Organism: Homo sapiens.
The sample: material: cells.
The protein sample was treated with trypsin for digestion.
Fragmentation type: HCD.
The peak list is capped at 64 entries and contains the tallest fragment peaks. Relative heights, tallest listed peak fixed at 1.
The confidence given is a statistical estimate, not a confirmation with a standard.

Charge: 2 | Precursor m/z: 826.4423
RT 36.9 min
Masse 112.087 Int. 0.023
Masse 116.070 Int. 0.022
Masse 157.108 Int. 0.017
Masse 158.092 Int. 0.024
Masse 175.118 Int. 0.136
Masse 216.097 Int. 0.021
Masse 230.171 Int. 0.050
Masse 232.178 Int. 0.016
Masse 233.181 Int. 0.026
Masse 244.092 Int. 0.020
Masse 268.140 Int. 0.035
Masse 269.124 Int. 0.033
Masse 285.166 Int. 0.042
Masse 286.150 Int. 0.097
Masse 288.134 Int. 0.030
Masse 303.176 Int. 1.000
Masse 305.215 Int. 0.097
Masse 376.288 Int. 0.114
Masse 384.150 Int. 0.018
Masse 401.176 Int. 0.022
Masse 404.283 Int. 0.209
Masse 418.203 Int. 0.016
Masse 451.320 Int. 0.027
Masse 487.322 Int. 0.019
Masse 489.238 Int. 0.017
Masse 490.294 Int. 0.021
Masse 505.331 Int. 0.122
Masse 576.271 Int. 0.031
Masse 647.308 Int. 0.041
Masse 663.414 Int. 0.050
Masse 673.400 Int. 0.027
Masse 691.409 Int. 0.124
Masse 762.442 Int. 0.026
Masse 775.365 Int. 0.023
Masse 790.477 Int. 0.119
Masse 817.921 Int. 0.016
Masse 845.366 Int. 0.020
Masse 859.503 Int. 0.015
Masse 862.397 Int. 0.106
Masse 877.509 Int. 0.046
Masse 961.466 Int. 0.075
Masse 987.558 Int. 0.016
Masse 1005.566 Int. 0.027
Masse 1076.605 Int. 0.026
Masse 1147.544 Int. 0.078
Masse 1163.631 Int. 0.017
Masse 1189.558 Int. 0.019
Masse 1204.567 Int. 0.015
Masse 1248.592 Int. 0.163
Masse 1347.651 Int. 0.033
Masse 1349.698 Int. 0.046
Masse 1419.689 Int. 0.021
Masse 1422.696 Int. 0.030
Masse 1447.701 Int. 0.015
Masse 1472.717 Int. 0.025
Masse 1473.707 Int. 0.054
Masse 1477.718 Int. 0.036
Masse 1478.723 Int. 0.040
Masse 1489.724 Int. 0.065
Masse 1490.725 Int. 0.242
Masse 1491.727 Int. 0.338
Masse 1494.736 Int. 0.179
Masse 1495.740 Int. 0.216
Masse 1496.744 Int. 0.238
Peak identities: 303.176 [y2+], 404.283 [b1+], 1248.592 [y11+], 175.118 [y1+], 691.409 [b3+], 505.331 [b2+], 790.477 [b4+], 376.288 [a1+], 862.397 [y8+], 305.215 [intact tag], 286.150 [y2-NH3+], 1147.544 [y10+], 961.466 [y9+], 663.414 [a3+], 1349.698 [b10+], 877.509 [b5+], 285.166 [y2-H2O+], 647.308 [y6+], 576.271 [y5+], 288.134 [internal TW], 673.400 [b3-H2O+], 1005.566 [b6+], 1076.605 [b7+], 158.092 [y1-NH3+], 112.087 [immonium R-NH3], 775.365 [y7+], 401.176 [y3-NH3+], 216.097 [internal SQ], 244.092 [internal DQ], 845.366 [y8-NH3+], 487.322 [b2-H2O+], 1163.631 [b8+], 157.108 [y1-H2O+], 489.238 [y4+], 817.921 [precursor-NH3++], 418.203 [y3+], 987.558 [b6-H2O+], 859.503 [b5-H2O+]
Leading candidate: [TMTpro]-VTWVSQASADQR
ID confidence: very high, 99%
Modifications: a TMTpro tag on the N-terminus
Elemental formula: C65[13C]7H115N19[15N]2O23
Share of listed intensity explained: 63%
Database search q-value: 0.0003
Protein match: Probable ATP-dependent RNA helicase DHX37 (DHX37, Q8IY37)
Residues: 657-668
Taxon: Homo sapiens
Neutral mass: 1650.870 Da